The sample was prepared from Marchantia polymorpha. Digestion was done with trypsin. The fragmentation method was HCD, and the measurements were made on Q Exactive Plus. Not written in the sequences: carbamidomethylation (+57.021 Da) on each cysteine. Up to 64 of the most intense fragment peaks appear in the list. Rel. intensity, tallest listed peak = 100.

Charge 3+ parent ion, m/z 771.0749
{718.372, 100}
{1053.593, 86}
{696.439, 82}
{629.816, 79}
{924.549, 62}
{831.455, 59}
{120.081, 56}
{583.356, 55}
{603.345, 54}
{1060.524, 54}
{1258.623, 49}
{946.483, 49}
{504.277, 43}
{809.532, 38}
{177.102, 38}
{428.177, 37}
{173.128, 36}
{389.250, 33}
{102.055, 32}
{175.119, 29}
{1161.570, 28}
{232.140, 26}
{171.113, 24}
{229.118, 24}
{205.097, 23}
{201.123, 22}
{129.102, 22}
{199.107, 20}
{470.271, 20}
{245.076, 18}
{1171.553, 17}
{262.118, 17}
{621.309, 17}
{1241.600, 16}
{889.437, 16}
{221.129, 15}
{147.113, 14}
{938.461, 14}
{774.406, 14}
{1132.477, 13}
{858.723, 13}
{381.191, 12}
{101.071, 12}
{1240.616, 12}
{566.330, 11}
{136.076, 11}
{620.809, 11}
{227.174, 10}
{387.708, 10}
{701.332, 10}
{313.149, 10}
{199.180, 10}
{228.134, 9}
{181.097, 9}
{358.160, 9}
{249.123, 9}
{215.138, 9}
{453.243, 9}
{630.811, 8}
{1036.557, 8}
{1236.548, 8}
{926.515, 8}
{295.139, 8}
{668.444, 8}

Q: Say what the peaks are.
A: 102.055 is immonium E | 171.113 is int. PT-28 | 175.119 is y1 | 181.097 is int. PT-18 | 199.107 is int. PT | 199.180 is int. LL-28 | 201.123 is int. LD-28 | 215.138 is int. TL | 227.174 is int. LL | 228.134 is int. NL | 229.118 is int. LD | 245.076 is int. DE | 295.139 is int. PTN-18 | 313.149 is int. PTN | 358.160 is int. LDE | 389.250 is y3 | 428.177 is int. PTND | 453.243 is b5-17 | 470.271 is b5 | 504.277 is y4 | 566.330 is b6-17 | 583.356 is b6 | 603.345 is y5 | 620.809 is y11-18^2 | 629.816 is y11^2 | 668.444 is a7 | 696.439 is b7 | 718.372 is y6 | 831.455 is y7 | 924.549 is b9 | 946.483 is y8 | 1036.557 is b10-17 | 1053.593 is b10 | 1060.524 is y9 | 1161.570 is y10 | 1240.616 is y11-18 | 1241.600 is y11-17 | 1258.623 is y11

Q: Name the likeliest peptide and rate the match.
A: KGGNLLLLDEPTNDLDVDTLR
Reliability: near certain, 99%

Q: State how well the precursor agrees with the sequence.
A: The calculated m/z equals 771.0762; accordingly, the error equals -1.7 ppm.

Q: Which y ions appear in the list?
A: y1, y3, y4, y5, y6, y7, y8, y9, y10 and y11.